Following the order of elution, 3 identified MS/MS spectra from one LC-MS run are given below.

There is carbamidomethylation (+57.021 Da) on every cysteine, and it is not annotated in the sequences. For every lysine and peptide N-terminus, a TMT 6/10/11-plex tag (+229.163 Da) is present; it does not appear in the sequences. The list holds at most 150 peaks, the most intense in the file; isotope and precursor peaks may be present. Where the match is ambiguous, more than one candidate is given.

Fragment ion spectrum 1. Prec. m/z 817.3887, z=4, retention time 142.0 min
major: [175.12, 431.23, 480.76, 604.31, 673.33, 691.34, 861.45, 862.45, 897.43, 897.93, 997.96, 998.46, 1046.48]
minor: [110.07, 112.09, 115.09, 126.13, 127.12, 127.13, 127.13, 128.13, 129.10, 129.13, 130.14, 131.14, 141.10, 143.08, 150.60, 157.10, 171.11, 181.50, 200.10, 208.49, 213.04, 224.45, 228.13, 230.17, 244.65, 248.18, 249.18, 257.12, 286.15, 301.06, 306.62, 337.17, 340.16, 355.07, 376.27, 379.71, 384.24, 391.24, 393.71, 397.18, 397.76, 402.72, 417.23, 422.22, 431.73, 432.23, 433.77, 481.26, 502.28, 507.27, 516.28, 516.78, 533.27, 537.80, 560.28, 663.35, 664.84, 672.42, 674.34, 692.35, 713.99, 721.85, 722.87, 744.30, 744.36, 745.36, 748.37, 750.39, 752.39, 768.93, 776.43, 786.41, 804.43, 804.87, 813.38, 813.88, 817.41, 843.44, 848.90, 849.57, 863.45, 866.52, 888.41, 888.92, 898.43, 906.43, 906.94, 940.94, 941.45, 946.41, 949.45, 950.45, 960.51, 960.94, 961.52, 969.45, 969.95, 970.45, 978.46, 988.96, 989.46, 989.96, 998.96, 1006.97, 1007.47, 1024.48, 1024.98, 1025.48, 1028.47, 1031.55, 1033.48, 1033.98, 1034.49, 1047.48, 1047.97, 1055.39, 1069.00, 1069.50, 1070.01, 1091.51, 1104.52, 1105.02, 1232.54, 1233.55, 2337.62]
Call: SDTASLGVAAAGGSPAPRAS(+79.97)ADGTGSPSEGAQR with an M+1 precursor [0.98]
Monoisotopic mass: 3264.5211 Da
Cleavages seen: 14 of 32
Neutral mass: 3265.526 Da (M+1 peak)
Assignments: b7 at 861.45, y22-H3PO4++ at 997.96, y11 at 1046.48, y22-H3PO4++ 13C at 998.46, y19-H3PO4++ 13C at 897.93, b5 at 691.34, y19-H3PO4++ at 897.43, b5-H2O at 673.33, b4 at 604.31, b7 13C at 862.45, y1 at 175.12, y23-H3PO4++ at 1033.48, reporter ion at 127.12, reporter ion at 129.13, reporter ion at 130.14, reporter ion at 131.14, reporter ion at 126.13, intact tag at 230.17, y7 at 744.36, y11 13C at 1047.48, y21-H3PO4++ 13C at 969.95, y23-H3PO4++ 13C at 1033.98, y21-H3PO4++ at 969.45, b6 at 804.43, y22-H3PO4++ 13C2 at 998.96, y24-H3PO4++ 13C at 1069.50, reporter ion at 128.13, y8-H2O at 813.38, b8 at 960.51, internal-AA at 143.08, b8 13C at 961.52, y24-H3PO4++ at 1069.00, y23-H3PO4++ 13C2 at 1034.49, y9 at 888.41, b6-H2O at 786.41, internal-GV-CO at 129.10, b5 13C at 692.35, y13 at 1232.54, internal-AA-CO at 115.09, y20-H3PO4++ at 940.94, b9 at 1031.55, y25-H3PO4++ at 1104.52, y25-H3PO4++ 13C at 1105.02, y19++ at 946.41, internal-GVA at 228.13, y24-H3PO4++ 13C2 at 1070.01, y19-H3PO4++ 13C2 at 898.43, y11-H2O at 1028.47, b3 at 533.27, internal-AQ at 200.10, y13 13C at 1233.55, b7 13C2 at 863.45, y7 13C at 745.36, b5-H2O 13C at 674.34, y21-H3PO4++ 13C2 at 970.45, y20-H3PO4++ 13C at 941.45, imm(R-NH3) at 112.09, internal-LG at 171.11, y18-H3PO4++ at 848.90, internal-GV at 157.10, b7-H2O at 843.44, reporter ion at 127.13, a5 at 663.35, a6 at 776.43, y5 at 560.28, y2-NH3 at 286.15, internal-GAQ at 257.12, reporter ion at 127.13

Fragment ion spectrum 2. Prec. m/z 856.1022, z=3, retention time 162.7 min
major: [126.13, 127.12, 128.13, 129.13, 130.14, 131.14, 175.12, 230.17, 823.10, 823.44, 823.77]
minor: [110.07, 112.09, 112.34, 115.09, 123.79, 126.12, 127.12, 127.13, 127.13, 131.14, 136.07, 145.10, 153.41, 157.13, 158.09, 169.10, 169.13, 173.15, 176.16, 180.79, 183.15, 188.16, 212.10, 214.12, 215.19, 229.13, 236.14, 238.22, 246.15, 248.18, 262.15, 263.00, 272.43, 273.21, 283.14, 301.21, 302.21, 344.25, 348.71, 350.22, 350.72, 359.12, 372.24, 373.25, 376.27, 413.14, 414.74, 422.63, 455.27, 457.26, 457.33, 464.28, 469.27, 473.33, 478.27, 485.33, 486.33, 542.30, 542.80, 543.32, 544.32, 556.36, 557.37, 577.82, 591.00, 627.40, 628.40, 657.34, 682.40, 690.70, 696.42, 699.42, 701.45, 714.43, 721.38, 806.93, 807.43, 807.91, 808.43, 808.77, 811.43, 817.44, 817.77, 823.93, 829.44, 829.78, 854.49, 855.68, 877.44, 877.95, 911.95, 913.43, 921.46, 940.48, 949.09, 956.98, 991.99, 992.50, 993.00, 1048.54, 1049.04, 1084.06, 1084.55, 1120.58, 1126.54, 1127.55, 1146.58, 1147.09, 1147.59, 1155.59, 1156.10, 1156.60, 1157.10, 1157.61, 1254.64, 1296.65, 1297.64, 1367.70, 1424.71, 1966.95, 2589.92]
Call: AALAASAS(+79.97)TAGAGLGEEERPVTAR with an M+1 precursor [0.85]; alternatively AALAASAST(+79.97)AGAGLGEEERPVTAR with an M+1 precursor [0.10]
Monoisotopic mass: 2564.2798 Da
Cleavages seen: 13 of 23
Neutral mass: 2565.285 Da (M+1 peak)
Assignments under the best match: prec-H3PO4+++ 13C at 823.44, prec-H3PO4+++ 13C2 at 823.77, reporter ion at 130.14, reporter ion at 127.12, reporter ion at 131.14, reporter ion at 129.13, prec-H3PO4+++ at 823.10, reporter ion at 126.13, intact tag at 230.17, y1 at 175.12, reporter ion at 128.13, y5 at 543.32, b4 at 556.36, b2 at 372.24, b1 at 301.21, b3 at 485.33, b5 at 627.40, a1 at 273.21, y10-NH3 at 1126.54, y23-H3PO4++ 13C at 1084.55, y6++ at 350.22, y22-H3PO4++ 13C at 1049.04, y21-H3PO4++ 13C at 992.50, b6 at 714.43, y7++ at 414.74, y23-H3PO4++ at 1084.06, y6++ 13C at 350.72, y21-H3PO4++ at 991.99, y14-NH3 at 1424.71, b6-H2O at 696.42, y21-H3PO4++ 13C2 at 993.00, y10-NH3 13C at 1127.55, b4 13C at 557.37, y5 13C at 544.32, y2 at 246.15, b8-H3PO4 at 854.49, y1-NH3 at 158.09, y22-H3PO4++ at 1048.54, imm(R-NH3) at 112.09, y18-H3PO4++ 13C at 877.95, y7-NH3 at 811.43, y8-NH3 at 940.48, reporter ion at 131.14, a3 at 457.33, b5 13C at 628.40, y12-NH3 at 1296.65, y12-NH3 13C at 1297.64, y12++ at 657.34, y13-NH3 at 1367.70, b3 13C at 486.33, a2 at 344.25, y6 at 699.42, y14++ at 721.38, b2 13C at 373.25, b1 13C at 302.21, y18-H3PO4++ at 877.44, y6-NH3 at 682.40, reporter ion at 127.13, reporter ion at 126.12, reporter ion at 127.12, y2-NH3 at 229.13, reporter ion at 127.13

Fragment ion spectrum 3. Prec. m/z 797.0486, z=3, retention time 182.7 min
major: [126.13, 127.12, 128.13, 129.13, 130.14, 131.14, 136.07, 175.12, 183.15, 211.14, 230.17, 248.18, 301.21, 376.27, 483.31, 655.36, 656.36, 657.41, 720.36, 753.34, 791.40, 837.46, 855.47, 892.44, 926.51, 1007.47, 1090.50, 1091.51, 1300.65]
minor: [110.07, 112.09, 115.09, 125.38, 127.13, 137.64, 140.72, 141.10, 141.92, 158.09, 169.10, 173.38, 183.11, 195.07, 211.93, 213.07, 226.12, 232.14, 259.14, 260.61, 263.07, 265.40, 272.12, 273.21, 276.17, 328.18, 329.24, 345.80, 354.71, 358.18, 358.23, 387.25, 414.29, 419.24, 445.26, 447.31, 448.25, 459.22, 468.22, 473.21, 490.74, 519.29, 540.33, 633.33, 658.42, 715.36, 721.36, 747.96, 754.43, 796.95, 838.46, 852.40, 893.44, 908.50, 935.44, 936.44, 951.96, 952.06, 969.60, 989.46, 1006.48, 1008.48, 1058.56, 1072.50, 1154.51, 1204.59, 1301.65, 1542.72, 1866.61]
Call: AIS(+79.97)GDVTAPIM(+15.99)DTASNATATR with an M+1 precursor [0.99]
Monoisotopic mass: 2387.1243 Da
Cleavages seen: 14 of 20
Neutral mass: 2388.124 Da (M+1 peak)
Assignments: reporter ion at 130.14, reporter ion at 129.13, b5-H3PO4 at 655.36, intact tag at 230.17, reporter ion at 131.14, reporter ion at 127.12, internal-PI-CO at 183.15, reporter ion at 128.13, reporter ion at 126.13, y10 at 1007.47, y11-CH4SO at 1090.50, y9 at 892.44, y1 at 175.12, y7 at 720.36, internal-PI at 211.14, y8 at 791.40, b5 at 753.34, b8-H3PO4 at 926.51, b1 at 301.21, b5-H3PO4 13C at 656.36, b7-H3PO4 at 855.47, b3-H3PO4 at 483.31, y13-CH4SO at 1300.65, y11-CH4SO 13C at 1091.51, b7-H2O at 935.44, imm(R-NH3) at 112.09, internal-PIM(+15.99) at 358.18, y10 13C at 1008.48, b2 at 414.29, internal-PIM(+15.99)D at 473.21, b6-H3PO4 at 754.43, y9 13C at 893.44, internal-M(+15.99)D at 263.07, y11 at 1154.51, internal-AP at 169.10, y13-CH4SO 13C at 1301.65, y6 at 633.33, b8-H2O at 1006.48, y1-NH3 at 158.09, internal-AP-CO at 141.10, reporter ion at 127.13, y4 at 448.25, y5 at 519.29, y2-NH3 at 259.14, b6 at 852.40, b7-H2O 13C at 936.44, y2 at 276.17, y10-H2O at 989.46, y7 13C at 721.36, b4-H3PO4 at 540.33, internal-GDV at 272.12, a1 at 273.21

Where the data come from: Source organism: Chlamydomonas reinhardtii. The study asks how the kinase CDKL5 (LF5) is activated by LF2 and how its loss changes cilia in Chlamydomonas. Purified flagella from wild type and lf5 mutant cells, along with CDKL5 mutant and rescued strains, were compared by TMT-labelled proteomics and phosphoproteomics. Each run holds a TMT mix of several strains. Conditions of this sample: method: TMT 6-plex, Q Exactive Plus. Cleavage enzyme: trypsin. Fragmentation technique: HCD.